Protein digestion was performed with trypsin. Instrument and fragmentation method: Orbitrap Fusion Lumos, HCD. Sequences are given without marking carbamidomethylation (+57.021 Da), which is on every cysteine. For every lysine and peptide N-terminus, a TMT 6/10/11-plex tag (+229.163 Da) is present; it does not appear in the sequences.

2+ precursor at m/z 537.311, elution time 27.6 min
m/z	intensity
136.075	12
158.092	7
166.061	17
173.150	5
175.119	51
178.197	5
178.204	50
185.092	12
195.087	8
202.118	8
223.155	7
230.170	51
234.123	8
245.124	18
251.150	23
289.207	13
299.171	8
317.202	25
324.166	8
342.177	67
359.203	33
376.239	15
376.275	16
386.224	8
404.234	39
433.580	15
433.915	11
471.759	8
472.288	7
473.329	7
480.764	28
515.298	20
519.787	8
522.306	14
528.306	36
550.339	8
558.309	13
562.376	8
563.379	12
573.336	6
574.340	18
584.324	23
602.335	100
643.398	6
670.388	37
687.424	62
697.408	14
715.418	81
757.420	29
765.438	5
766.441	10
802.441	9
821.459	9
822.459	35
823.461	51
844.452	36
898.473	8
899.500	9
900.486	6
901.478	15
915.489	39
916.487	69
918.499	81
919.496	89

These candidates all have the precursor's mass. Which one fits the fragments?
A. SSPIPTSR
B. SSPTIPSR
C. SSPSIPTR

SSPTIPSR, listed as B. Matches among the b and y ions: 7 for A, 11 for B and 7 for C.

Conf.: very strong, 99%
Peak identities: 602.335 (b4), 715.418 (b5), 342.177 (y3-NH3), 687.424 (a5), 175.119 (y1), 230.170 (cleaved tag), 404.234 (b2), 670.388 (y6), 528.306 (parent-H2O++), 359.203 (y3), 757.420 (y7), 317.202 (b1), 584.324 (b4-H2O), 574.340 (a4), 245.124 (y2-NH3), 376.239 (a2), 697.408 (b5-H2O), 289.207 (a1), 899.500 (b7), 386.224 (b2-H2O), 472.288 (y4), 158.092 (y1-NH3), 573.336 (y5)